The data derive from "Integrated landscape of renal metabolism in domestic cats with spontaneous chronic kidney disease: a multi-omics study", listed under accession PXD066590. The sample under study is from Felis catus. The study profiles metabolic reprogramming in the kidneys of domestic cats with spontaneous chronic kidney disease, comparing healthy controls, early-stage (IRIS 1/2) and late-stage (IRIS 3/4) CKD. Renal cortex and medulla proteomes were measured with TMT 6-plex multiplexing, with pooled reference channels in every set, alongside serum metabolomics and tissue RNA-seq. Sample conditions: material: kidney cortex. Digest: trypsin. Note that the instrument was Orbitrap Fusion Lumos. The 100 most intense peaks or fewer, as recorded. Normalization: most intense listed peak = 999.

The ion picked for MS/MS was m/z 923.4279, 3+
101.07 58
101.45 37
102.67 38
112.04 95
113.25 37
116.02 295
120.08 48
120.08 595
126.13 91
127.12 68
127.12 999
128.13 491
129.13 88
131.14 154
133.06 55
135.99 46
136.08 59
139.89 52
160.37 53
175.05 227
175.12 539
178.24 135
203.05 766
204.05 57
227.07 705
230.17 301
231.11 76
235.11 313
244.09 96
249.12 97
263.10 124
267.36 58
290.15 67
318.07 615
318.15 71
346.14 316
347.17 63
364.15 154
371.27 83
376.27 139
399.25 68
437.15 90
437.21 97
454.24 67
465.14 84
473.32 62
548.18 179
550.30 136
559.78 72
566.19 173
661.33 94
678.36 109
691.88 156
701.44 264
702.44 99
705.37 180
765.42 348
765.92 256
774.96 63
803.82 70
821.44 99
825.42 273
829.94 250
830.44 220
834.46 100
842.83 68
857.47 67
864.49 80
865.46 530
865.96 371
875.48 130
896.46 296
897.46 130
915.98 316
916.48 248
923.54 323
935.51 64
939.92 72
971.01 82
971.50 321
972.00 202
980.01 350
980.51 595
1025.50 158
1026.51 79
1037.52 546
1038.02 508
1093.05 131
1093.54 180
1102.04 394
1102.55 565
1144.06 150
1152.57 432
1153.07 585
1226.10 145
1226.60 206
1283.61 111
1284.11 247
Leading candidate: [Acetyl]-C[Carbamidomethyl]DFTEDQTAEFK[TMT6plex]EAFQLFDR (very strong, 99%)
Modified residues: acetylation on the N-terminus, carbamidomethylation on C1 and a TMT 6/10/11-plex tag on K12
Share of listed intensity explained: 81%
Bonds covered: 19 of 19
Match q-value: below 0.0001
Protein match: EF-hand domain-containing protein (MYL6B, A0ABI7ZUK0)
Protein positions: 2-21
Neutral mass: 2767.262 Da
Residues whose order the peaks leave open: none
Identified fragments: 175.12 (y1) | 290.15 (y2) | 437.21 (y3) | 550.30 (y4) | 678.36 (y5) | 825.42 (y6) | 896.46 (y7) | 1025.50 (y8) | 691.88 (y9++) | 765.42 (y10++) | 829.94 (y11++) | 865.46 (y12++) | 915.98 (y13++) | 980.01 (y14++) | 1037.52 (y15++) | 1102.04 (y16++) | 1152.57 (y17++) | 1226.10 (y18++) | 1283.61 (y19++) | 203.05 (b1) | 318.07 (b2) | 465.14 (b3) | 566.19 (b4) | 661.33 (y5-NH3) | 971.01 (y14-H2O++) | 971.50 (y14-NH3++) | 1093.05 (y16-H2O++) | 1144.06 (y17-NH3++) | 548.18 (b4-H2O) | 175.05 (a1) | 437.15 (a3) | 231.11 (FT-H2O internal) | 235.11 (DF-CO internal) | 244.09 (DQ internal) | 249.12 (FT internal) | 263.10 (DF internal) | 346.14 (DFT-H2O internal) | 347.17 (AFQ internal) | 364.15 (DFT internal) | 101.07 (Imm-Q) | 120.08 (Imm-F) | 230.17 (intact tag) | 126.13 (reporter) | 127.12 (reporter) | 127.12 (reporter) | 128.13 (reporter) | 129.13 (reporter) | 131.14 (reporter) | 204.05 (b1 M+1) | 765.92 (y10++ M+1) | 830.44 (y11++ M+1) | 865.96 (y12++ M+1) | 897.46 (y7 M+1) | 916.48 (y13++ M+1) | 972.00 (y14-NH3++ M+1) | 980.51 (y14++ M+1) | 1026.51 (y8 M+1) | 1038.02 (y15++ M+1) | 1093.54 (y16-H2O++ M+1) | 1102.55 (y16++ M+1) | 1153.07 (y17++ M+1) | 1226.60 (y18++ M+1) | 1284.11 (y19++ M+1)